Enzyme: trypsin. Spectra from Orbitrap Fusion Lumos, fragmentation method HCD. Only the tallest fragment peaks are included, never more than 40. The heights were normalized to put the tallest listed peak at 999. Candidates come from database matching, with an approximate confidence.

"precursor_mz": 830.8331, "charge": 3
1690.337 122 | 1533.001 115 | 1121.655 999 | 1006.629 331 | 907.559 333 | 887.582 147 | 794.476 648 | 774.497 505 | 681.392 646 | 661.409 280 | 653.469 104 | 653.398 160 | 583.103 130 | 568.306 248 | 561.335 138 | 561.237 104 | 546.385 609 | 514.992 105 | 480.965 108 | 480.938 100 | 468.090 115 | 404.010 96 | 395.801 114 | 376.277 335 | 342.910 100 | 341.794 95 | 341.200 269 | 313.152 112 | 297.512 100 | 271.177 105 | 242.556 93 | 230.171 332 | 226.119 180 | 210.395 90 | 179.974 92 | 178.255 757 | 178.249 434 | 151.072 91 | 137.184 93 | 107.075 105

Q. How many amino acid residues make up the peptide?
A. Number of residues: 19.

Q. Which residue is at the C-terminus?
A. Lysine, symbol K.

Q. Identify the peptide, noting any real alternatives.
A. (tmt)-HSNLILVDPQSGLILDGLK(tmt)
Probability: 99%

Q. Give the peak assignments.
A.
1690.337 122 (unknown) | 1533.001 115 (unknown) | 1121.655 999 (b8) | 1006.629 331 (b7) | 907.559 333 (b6) | 887.582 147 (y6) | 794.476 648 (b5) | 774.497 505 (y5) | 681.392 646 (b4) | 661.409 280 (y4) | 653.469 104 (unknown) | 653.398 160 (a4) | 583.103 130 (unknown) | 568.306 248 (b3) | 561.335 138 (b8(2+)) | 561.237 104 (unknown) | 546.385 609 (y3) | 514.992 105 (unknown) | 480.965 108 (unknown) | 480.938 100 (unknown) | 468.090 115 (unknown) | 404.010 96 (unknown) | 395.801 114 (unknown) | 376.277 335 (y1) | 342.910 100 (unknown) | 341.794 95 (unknown) | 341.200 269 (b4(2+)) | 313.152 112 (internal PQS) | 297.512 100 (unknown) | 271.177 105 (unknown) | 242.556 93 (unknown) | 230.171 332 (tag ion) | 226.119 180 (internal PQ) | 210.395 90 (unknown) | 179.974 92 (unknown) | 178.255 757 (unknown) | 178.249 434 (unknown) | 151.072 91 (unknown) | 137.184 93 (unknown) | 107.075 105 (unknown)

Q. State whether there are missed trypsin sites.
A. It has none.

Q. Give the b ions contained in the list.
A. b3, b4, b5, b6, b7 and b8.

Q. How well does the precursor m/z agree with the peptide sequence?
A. Compared with the calculated m/z (830.8280), the error amounts to +6.1 ppm.